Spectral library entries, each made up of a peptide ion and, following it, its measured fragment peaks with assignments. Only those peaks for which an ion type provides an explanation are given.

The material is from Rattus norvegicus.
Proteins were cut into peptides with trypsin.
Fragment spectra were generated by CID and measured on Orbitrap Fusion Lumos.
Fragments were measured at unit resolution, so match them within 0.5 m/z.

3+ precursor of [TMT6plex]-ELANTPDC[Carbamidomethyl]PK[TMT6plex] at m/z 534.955
	237.23|8 <y2²⁺>
	317.14|9 <y3²⁺>
	370.66|2 <b5-H2O²⁺>
	376.27|5 <y1>
	379.82|12 <b5²⁺>
	419.29|4 <b6-H2O²⁺>
	423.35|82 <y5²⁺>
	464.75|3 <y6-H2O²⁺>
	472.38|4 <b2>
	473.34|62 <y2>
	474.27|10 <y2 iso1>
	476.91|10 <b7-H2O²⁺>
	485.78|19 <b7²⁺>
	529.01|100 <precursor-H2O³⁺>
	543.26|6 <b3>
	556.94|30 <b8-H2O²⁺>
	565.81|23 <b8²⁺>
	633.33|5 <y3>
	657.32|12 <b4>
	658.23|2 <b4 iso1>
	740.39|2 <b5-H2O>
	748.39|3 <y4>
	758.40|50 <b5>
	759.39|10 <b5 iso1>
	845.45|8 <y5>
	846.42|2 <y5 iso1>
	970.46|5 <b7>
	1130.52|2 <b8>
Match confidence: firm

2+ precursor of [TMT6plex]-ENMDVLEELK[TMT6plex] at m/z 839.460
	376.32|46 <y1>
	473.11|20 <b2>
	489.32|47 <y2>
	603.28|19 <y8²⁺>
	604.31|8 <b3>
	618.44|23 <y3>
	719.34|97 <b4>
	747.42|27 <y4>
	818.26|28 <b5>
	830.72|100 <precursor-H2O²⁺>
	860.51|27 <y5>
	903.47|22 <a6>
	931.61|15 <b6>
	959.60|76 <y6>
	960.53|10 <y6 iso1>
	1060.55|27 <b7>
	1074.62|23 <y7>
	1189.53|39 <b8>
	1205.69|8 <y8>
	1302.63|63 <b9>
	1319.75|25 <y9>
Match confidence: firm

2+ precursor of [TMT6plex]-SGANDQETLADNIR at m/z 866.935
	402.23|55 <y3>
	403.26|9 <y3 iso1>
	445.31|8 <b3>
	500.23|10 <y4-NH3>
	559.24|7 <b4>
	674.33|100 <b5>
	675.26|34 <b5 iso1>
	802.57|19 <y7 or b6>
	931.55|17 <y8 or b7>
	1041.60|7 <y9-H2O>
	1059.54|47 <y9>
	1216.55|9 <b10>
	1314.63|9 <b11-NH3>
	1331.76|17 <b11>
	1416.65|7 <y13>
	1417.79|8 <a12>
Match confidence: firm

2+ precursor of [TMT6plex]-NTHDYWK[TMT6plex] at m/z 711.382
	344.23|7 <b1>
	376.23|18 <y1>
	417.22|4 <a2>
	445.30|9 <b2>
	554.36|6 <a3>
	562.34|20 <y2>
	582.35|9 <b3>
	679.43|39 <b4-H2O>
	697.37|94 <b4>
	698.38|6 <b4 iso1>
	702.61|82 <precursor-H2O²⁺>
	725.38|100 <y3>
	726.30|6 <y3 iso1>
	840.44|24 <y4>
	860.43|14 <b5>
	977.55|22 <y5>
	1018.57|5 <a6>
	1046.49|16 <b6>
	1078.53|14 <y6>
Match confidence: firm

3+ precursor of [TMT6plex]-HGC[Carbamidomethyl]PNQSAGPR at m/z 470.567
	329.20|13 <y3>
	400.05|24 <y4>
	413.55|50 <y8²⁺>
	424.28|6 <b2>
	464.91|100 <precursor-H2O³⁺>
	487.24|25 <y5>
	584.30|32 <b3>
	615.26|9 <y6>
	826.40|7 <y8>
Match confidence: firm